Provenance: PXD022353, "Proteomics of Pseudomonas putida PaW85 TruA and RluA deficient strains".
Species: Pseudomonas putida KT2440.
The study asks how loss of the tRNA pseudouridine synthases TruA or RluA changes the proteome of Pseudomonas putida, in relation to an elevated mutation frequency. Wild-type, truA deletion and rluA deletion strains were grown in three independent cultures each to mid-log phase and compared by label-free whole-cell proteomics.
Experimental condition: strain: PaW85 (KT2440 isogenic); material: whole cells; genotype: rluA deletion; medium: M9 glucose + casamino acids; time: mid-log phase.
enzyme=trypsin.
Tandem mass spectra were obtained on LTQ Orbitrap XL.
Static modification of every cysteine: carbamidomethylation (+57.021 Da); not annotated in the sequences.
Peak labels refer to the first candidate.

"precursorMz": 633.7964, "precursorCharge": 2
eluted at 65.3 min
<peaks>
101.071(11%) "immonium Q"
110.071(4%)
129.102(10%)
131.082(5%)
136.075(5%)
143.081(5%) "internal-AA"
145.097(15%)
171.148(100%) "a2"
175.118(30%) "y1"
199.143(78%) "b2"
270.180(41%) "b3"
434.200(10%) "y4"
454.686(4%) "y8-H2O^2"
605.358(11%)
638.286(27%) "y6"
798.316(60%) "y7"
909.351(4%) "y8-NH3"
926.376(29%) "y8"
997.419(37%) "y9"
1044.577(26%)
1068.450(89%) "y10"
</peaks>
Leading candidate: VVAAQCGFGSDR
Match probability: 0.99
PTMs: only the fixed ones
Formula: C52H83N17O18S
Monoisotopic mass: 1265.5823 Da
Precursor mass error: -3.2 ppm
Share of listed intensity explained: 87%
Bonds covered: 7 of 11
Source protein: Transcriptional regulator, AraC family (PP_5245, Q88CD6)
Protein positions: 289-300
Protein's organism: Pseudomonas putida